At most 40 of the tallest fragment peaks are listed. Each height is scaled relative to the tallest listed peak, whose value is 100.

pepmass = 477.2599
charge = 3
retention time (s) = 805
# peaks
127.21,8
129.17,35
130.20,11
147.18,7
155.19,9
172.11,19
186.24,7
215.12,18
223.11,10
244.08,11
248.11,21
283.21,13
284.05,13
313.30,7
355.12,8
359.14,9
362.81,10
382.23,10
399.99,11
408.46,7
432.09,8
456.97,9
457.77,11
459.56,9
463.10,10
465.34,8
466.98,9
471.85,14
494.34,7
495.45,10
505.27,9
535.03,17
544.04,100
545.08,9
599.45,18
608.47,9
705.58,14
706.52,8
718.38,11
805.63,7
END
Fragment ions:
mz,ion
147.18,y1 +K
248.11,y2 +T
505.27,y4 +KE
705.58,y6 +TV
466.98,y8++ +KV
495.45,y9++ +G
544.04,y10++ +P
608.47,y11++ +E
215.12,b2 +(carb)-GN
463.10,b9++
129.17,y1-H2O
359.14,y3-H2O
535.03,y10-H2O++
599.45,y11-H2O++
706.52,y6 13C
Peptide call: (carb)-GNEPGKVTVKETK (more likely than not)

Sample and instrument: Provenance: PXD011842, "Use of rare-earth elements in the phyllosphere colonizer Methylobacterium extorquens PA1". The sample was sourced from Methylorubrum extorquens PA1. Sample conditions: strain: PA1; material: bacterial cells; setting: in planta (Arabidopsis thaliana phyllosphere). Digestion protease: trypsin. Recorded with HCD fragmentation (instrument: Orbitrap Fusion). Fragment masses are of low resolution, good to about 0.5 m/z.